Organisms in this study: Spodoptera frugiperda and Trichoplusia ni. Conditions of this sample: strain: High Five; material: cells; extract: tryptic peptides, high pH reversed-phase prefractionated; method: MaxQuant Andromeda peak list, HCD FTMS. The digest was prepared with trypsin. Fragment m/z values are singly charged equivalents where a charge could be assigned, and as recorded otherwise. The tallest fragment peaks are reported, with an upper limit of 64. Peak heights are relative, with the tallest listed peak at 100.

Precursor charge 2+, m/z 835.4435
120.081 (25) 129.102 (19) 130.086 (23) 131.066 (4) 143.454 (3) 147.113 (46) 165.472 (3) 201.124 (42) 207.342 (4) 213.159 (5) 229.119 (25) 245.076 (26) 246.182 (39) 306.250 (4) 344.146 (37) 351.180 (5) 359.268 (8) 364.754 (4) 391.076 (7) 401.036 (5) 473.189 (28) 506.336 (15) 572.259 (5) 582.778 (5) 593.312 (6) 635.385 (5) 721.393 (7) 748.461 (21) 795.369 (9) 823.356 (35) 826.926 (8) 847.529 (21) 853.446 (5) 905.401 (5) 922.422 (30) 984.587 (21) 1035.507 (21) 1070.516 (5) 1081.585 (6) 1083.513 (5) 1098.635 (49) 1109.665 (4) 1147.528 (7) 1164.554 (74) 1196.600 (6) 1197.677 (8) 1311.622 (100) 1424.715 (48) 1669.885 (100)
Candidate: DLDEVNHVLEFLVK, probability 99%
Chemical formula: C76H120N18O24
Precursor mass error: +0.1 ppm
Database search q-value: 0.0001
From protein: Ankyrin repeat and LEM domain-containing protein 2-like (LOC113499885, A0A7E5W6Y9)
Residues: 519-532
Residues whose order the peaks leave open: D1-L2
Labelled peaks: 120.081 -> imm F, 129.102 -> y1-H2O, 130.086 -> y1-NH3, 147.113 -> y1, 201.124 -> a2, 213.159 -> int VL, 229.119 -> b2, 245.076 -> int DE, 246.182 -> y2, 344.146 -> b3, 351.180 -> int VNH, 359.268 -> y3, 473.189 -> b4, 506.336 -> y4, 572.259 -> b5, 582.778 -> b10²⁺, 635.385 -> y5, 721.393 -> y12²⁺, 748.461 -> y6, 795.369 -> a7, 823.356 -> b7, 826.926 -> p-NH3²⁺, 847.529 -> y7, 905.401 -> b8-NH3, 922.422 -> b8, 984.587 -> y8, 1035.507 -> b9, 1081.585 -> y9-NH3, 1098.635 -> y9, 1147.528 -> b10-NH3, 1164.554 -> b10, 1197.677 -> y10, 1311.622 -> b11, 1424.715 -> b12, 1669.885 -> p